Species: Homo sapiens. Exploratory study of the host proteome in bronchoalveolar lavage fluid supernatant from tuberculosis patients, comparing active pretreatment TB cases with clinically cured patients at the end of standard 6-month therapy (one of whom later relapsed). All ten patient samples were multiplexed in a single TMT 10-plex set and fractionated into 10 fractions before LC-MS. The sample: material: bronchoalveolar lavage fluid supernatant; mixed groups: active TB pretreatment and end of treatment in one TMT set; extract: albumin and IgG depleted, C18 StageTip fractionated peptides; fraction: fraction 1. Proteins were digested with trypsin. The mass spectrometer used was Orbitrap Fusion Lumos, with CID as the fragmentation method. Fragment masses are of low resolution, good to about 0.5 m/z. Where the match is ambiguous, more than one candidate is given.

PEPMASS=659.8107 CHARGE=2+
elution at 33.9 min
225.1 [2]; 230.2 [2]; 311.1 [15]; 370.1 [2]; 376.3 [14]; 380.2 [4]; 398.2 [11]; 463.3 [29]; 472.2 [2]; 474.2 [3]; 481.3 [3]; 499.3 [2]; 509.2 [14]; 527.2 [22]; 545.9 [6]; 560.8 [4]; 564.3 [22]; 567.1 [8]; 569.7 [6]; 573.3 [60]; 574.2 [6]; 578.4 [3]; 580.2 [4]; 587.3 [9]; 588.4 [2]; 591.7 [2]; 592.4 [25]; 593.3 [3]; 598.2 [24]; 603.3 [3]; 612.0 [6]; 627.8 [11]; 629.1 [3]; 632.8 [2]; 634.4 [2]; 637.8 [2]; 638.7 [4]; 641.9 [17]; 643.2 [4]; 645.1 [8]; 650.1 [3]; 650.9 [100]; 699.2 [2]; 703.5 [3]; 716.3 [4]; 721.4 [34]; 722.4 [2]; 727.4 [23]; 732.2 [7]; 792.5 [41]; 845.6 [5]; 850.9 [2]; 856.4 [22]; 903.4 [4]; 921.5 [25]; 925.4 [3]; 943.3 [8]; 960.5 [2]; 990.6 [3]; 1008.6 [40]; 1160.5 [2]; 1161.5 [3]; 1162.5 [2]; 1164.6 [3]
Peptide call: (ac)-MHSEAEESK(tmt) 0.99
Molecular formula: C51[13C]4H88N13[15N]O21S
Monoisotopic mass: 1317.6074 Da
Cleavages seen: 8 of 8
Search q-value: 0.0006
Protein match: Tumor necrosis factor alpha-induced protein 8 (TNFAIP8, O95379)
Fragment assignments: {"650.9": "precursor-H2O 2+", "573.3": "y8 2+", "792.5": "y5", "1008.6": "y7", "721.4": "y4", "463.3": "y2", "921.5": "y6", "592.4": "y3", "598.2": "b5", "727.4": "b6", "564.3": "y8-H2O 2+", "527.2": "b4", "856.4": "b7", "311.1": "b2", "509.2": "b4-H2O", "376.3": "y1", "398.2": "b3", "943.3": "b8", "580.2": "b5-H2O", "380.2": "b3-H2O", "903.4": "y6-H2O", "703.5": "y4-H2O", "593.3": "y3 M+1", "925.4": "b8-H2O", "370.1": "a3", "499.3": "a4", "722.4": "y4 M+1"}